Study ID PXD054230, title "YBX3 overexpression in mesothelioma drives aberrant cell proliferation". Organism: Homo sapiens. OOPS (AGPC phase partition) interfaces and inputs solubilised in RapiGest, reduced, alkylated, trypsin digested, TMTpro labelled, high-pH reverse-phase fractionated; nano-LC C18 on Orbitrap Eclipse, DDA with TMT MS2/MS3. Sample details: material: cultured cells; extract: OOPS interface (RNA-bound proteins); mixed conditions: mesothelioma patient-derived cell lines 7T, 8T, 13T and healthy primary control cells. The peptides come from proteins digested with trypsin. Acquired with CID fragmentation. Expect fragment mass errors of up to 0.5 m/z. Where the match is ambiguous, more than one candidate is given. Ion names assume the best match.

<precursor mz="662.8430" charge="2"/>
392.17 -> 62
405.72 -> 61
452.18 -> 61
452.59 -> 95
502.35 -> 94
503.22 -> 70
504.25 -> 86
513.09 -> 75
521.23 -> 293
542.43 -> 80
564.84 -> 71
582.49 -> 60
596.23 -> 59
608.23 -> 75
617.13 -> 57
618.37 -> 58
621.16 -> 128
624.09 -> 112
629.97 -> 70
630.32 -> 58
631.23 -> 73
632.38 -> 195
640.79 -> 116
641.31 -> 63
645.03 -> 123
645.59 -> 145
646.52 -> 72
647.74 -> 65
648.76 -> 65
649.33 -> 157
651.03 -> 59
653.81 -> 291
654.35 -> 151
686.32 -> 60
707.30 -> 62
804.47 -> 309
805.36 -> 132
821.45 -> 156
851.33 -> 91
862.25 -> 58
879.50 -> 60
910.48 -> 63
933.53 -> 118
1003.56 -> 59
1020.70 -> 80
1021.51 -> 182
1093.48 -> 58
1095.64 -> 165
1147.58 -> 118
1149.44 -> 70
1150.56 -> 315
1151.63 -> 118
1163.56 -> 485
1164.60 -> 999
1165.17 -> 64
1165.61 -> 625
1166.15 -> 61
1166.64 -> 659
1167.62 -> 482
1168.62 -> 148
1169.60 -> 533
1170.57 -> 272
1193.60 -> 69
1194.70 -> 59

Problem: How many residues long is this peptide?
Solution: 8 amino acid residues.

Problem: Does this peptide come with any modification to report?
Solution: Yes, the peptide is modified: a TMTpro tag on the N-terminus.

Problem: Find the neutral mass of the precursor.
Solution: (m/z − 1.00728) × 2 = 1323.671 Da.

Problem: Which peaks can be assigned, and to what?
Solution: 1150.56 b7, 804.47 y6, 521.23 b2, 653.81 prec-H2O 2+, 1021.51 b6, 821.45 b4, 805.36 y6 iso1, 933.53 y7, 1151.63 b7 iso1, 504.25 y4, 392.17 b1, 707.30 b3, 1003.56 b6-H2O, 618.37 y5

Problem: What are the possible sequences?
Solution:
1. (+304.21)-SEWNTVER	0.99

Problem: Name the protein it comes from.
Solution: Pescadillo homolog (PES1, O00541), residues 99 to 106.

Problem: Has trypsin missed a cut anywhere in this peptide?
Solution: The peptide contains none.